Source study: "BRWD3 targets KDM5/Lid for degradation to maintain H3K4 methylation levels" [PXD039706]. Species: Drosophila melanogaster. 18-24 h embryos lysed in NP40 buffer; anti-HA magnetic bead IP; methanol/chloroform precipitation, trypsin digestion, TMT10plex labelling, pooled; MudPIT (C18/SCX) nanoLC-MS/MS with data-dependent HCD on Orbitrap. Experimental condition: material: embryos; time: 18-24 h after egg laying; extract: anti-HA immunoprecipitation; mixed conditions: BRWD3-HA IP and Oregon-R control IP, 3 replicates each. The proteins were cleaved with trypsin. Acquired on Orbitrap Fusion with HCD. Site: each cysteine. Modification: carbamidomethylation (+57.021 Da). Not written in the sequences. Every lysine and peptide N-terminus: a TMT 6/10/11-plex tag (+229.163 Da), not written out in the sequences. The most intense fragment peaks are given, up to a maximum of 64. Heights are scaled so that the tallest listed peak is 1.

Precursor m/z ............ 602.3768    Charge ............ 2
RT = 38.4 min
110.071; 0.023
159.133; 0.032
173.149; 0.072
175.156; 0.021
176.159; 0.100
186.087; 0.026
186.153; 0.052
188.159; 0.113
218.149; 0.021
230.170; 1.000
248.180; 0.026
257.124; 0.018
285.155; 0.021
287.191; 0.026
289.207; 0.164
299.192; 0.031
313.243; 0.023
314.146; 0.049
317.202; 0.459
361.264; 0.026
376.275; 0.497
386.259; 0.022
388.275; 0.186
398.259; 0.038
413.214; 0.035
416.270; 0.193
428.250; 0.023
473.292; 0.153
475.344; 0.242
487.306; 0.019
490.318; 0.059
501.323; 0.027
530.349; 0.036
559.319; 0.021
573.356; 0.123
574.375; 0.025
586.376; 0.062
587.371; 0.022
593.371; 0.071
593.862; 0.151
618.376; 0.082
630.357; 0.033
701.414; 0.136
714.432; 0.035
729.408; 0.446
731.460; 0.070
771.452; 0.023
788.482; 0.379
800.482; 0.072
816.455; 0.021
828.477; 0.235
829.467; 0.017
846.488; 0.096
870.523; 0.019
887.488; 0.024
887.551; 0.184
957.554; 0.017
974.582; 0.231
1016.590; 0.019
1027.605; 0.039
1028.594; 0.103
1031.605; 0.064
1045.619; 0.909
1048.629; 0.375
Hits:
  SVGQQVK: high
Explained intensity: 63%
Protein match: Origin recognition complex subunit 1 (Orc1, O16810)
Measured neutral mass: 1202.739 Da
Residues whose order the peaks leave open: none
Labelled peaks: 230.170 is cleaved tag | 376.275 is y1 | 317.202 is b1 | 729.408 is b5 | 788.482 is y5 | 475.344 is y2 | 828.477 is b6 | 416.270 is b2 | 388.275 is a2 | 887.551 is y6 | 289.207 is a1 | 473.292 is b3 | 593.862 is p-NH3++ | 701.414 is a5 | 800.482 is a6 | 593.371 is p-H2O++ | 731.460 is y4 | 586.376 is y3-NH3 | 314.146 is int(GQQ) | 398.259 is b2-H2O | 413.214 is int(VGQQ) | 714.432 is y4-NH3 | 186.087 is int(GQ) | 771.452 is y5-NH3 | 285.155 is int(VGQ) | 870.523 is y6-NH3 | 257.124 is int(QQ)